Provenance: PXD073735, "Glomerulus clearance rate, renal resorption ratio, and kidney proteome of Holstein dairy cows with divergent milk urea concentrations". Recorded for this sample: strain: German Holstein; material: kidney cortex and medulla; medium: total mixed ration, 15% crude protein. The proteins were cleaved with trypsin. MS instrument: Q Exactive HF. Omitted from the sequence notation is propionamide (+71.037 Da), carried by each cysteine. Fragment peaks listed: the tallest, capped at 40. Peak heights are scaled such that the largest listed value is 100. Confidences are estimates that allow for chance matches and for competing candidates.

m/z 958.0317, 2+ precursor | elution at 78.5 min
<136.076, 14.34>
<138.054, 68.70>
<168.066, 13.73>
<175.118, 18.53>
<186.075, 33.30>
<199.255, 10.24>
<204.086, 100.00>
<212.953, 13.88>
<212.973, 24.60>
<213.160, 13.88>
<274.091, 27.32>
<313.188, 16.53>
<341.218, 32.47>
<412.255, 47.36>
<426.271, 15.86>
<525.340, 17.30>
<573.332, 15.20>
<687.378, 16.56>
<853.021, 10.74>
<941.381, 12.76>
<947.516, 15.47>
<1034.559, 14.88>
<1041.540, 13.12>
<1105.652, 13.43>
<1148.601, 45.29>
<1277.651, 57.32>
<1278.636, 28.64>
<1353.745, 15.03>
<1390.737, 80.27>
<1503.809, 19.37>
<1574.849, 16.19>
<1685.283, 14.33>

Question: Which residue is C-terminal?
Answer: Residue: arginine (R).

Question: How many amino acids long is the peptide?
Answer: A total of 17 residues.

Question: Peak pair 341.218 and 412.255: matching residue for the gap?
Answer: That is a gap of 71.037, so it matches alanine (A) (residue mass 71.037).

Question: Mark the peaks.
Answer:
175.118,y1
213.160,b2
313.188,internal QAI
341.218,b3
412.255,b4
426.271,internal QAII
525.340,b5
573.332,y5
687.378,y6
947.516,y8
1034.559,y9
1148.601,y10
1277.651,y11
1390.737,y12
1503.809,y13
1574.849,y14

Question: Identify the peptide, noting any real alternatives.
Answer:
- LVQAIIENSFLNGEVIR (high)

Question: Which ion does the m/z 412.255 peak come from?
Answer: m/z 412.255 is labelled b4, which refers to the first 4 residues (LVQA), charge 1+.

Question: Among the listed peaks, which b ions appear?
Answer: b2, b3, b4 and b5.

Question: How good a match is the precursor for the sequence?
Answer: Using the theoretical m/z of 958.0360, one obtains an error of -4.5 ppm.

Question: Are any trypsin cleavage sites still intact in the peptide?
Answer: Missed cleavages: none.